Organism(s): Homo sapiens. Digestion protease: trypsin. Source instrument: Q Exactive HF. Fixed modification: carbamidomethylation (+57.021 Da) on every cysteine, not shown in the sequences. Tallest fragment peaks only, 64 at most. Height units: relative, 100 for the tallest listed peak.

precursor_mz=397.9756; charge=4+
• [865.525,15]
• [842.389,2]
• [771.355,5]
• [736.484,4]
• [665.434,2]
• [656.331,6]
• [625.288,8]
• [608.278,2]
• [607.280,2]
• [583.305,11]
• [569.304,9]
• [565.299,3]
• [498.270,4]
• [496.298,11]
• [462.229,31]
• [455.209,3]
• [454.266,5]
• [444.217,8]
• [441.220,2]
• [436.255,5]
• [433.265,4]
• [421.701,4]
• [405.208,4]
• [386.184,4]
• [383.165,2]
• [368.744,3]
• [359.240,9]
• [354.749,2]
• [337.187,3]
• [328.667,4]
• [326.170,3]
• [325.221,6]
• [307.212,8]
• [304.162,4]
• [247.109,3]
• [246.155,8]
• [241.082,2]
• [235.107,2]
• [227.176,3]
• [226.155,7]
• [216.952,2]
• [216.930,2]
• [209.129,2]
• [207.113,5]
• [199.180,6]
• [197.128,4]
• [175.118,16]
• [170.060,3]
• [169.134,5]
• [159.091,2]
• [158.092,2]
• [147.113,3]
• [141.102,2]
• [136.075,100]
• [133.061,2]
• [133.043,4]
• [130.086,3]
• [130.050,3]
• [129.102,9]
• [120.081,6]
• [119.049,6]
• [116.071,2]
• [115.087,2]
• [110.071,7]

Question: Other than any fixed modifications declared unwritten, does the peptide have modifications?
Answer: No modification to report.

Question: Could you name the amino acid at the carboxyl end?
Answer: Arginine, written R.

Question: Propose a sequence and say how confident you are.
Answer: KLRPVAAEVYGTER
Confidence in the match: secure, 99%
Other candidates: none found

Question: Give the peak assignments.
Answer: 136.075 Y immonium; 462.229 y4; 175.118 y1; 865.525 b8; 444.217 y4-H2O; 625.288 y5; 169.134 int. PV-CO; 405.208 y3; 736.484 b7; 304.162 y2; 433.265 b8 2+; 197.128 int. PV; 368.744 b7 2+; 158.092 y1-NH3; 607.280 y5-H2O

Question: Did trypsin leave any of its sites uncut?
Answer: 1: after K1.

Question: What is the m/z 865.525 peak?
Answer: The annotation at m/z 865.525 is b8, which stands for the first 8 residues (KLRPVAAE), charge 1+.

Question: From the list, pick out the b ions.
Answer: b7 and b8.